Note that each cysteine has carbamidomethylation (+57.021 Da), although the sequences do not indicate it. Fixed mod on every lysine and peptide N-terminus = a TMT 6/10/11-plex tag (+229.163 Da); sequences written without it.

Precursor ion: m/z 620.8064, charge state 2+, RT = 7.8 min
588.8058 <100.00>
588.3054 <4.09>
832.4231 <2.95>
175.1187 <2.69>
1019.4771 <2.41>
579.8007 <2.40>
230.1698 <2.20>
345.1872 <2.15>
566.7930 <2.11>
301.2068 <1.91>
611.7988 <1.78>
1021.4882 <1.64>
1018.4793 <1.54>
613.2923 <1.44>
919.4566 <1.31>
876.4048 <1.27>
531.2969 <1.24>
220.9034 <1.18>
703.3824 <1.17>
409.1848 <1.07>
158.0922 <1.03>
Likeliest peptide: ATEATESM[Oxidation]R
Confidence: 0.90
Monoisotopic mass: 1239.5968 Da
Matched intensity: 88%
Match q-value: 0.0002
Stretches of unproven order: T2-E3, A4-T5
Ions assigned: {"175.1187": "y1", "409.1848": "y3", "301.2068": "b1", "531.2969": "b3", "703.3824": "b5", "832.4231": "b6", "919.4566": "b7", "158.0922": "y1-NH3", "345.1872": "y3-CH4SO", "876.4048": "y8-CH4SO", "588.8058": "prec-CH4SO^2+", "611.7988": "prec-H2O^2+", "230.1698": "tag ion"}

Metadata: The biological source of the sample is Oceanidesulfovibrio marinus. Conditions of this sample: run type: fraction series; strain: CS1; material: cells. The digestion used trypsin. Acquisition details: instrument Q Exactive Plus, fragmentation HCD.